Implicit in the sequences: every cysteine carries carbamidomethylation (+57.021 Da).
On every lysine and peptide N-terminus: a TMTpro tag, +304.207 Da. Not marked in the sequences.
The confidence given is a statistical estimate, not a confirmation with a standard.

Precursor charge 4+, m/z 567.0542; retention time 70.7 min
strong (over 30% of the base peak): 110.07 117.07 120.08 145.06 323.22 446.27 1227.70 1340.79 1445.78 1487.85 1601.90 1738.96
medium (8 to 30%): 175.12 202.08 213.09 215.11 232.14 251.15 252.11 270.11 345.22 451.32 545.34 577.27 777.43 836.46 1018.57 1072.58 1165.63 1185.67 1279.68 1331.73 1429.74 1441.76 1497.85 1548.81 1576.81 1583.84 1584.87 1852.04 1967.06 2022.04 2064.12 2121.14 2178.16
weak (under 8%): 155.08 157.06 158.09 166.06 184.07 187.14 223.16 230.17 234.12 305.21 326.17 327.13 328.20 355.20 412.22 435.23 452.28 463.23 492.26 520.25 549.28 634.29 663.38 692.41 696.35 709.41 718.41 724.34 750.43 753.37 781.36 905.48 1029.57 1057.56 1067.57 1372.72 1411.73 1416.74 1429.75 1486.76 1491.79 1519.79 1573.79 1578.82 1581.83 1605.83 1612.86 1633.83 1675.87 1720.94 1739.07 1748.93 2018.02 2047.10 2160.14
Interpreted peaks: y1 (175.12); y2 (232.14); y3 (345.22); y4 (446.27); y5 (545.34); y6 (692.41); y8 (836.46); b11 (1429.74); b13 (1573.79); y1-NH3 (158.09); y2-NH3 (215.11); y3-NH3 (328.20); y9-H2O (905.48); y10-H2O (1018.57); y11-H2O (1165.63); y12-H2O (1279.68); y13-H2O (1416.74); b11-H2O (1411.73); internal GPD (270.11); internal PDL (326.17); internal GGPD (327.13); internal PDLH (463.23); internal PDLHN (577.27); internal PDLHNF (724.34); Imm-H (110.07); Imm-F (120.08); intact tag (305.21)
Top candidate: SGGPDLHNFISSGFVTLGR (high)
Modifications: only the fixed ones; Cleavages seen: 7 of 18; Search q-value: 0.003; Protein: Shisa family member 6 (Shisa6, A0A8I6AEE6); Neutral mass: 2264.188 Da; Order taken from the database: S1-S11, S12-G13

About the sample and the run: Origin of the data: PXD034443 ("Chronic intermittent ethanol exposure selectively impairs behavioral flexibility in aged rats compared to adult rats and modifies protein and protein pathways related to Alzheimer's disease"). Species of origin: Rattus norvegicus. The sample: material: hippocampus; time: young adult (8 weeks old at start); tmt mix: ethanol gavage and water gavage rats; fraction: 15. Peptides were generated by digestion with trypsin. The peptides were measured on Q Exactive HF.